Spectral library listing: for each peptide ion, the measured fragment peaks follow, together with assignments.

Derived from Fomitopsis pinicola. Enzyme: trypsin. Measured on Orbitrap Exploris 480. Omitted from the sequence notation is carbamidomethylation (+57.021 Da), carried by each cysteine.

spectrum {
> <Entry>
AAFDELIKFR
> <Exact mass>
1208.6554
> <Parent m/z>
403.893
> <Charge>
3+
120.080	0.33 immonium F
143.082	0.14 b2
149.539	0.06
157.013	0.11
174.425	0.09
175.119	0.08 y1
185.080	0.17
210.026	0.09
226.551	1.00
263.103	0.08 int. FD
292.972	0.07
392.145	0.08 int. FDE
439.845	0.15
450.279	0.17 y3
563.364	0.20 y4
676.442	0.08 y5
805.498	0.13 y6
920.519	0.24 y7
}
How sure: 99%

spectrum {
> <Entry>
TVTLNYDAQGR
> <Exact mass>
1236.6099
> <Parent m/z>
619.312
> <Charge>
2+
129.103	0.25
169.961	0.16
173.128	0.52 a2
176.149	0.16
201.124	0.43 b2
226.533	0.78
226.566	1.00
422.251	0.16
431.236	0.35 y4
546.259	0.19 y5
661.204	0.17
709.326	0.27 y6
823.374	0.51 y7
1037.505	0.51 y9
}
How sure: 99%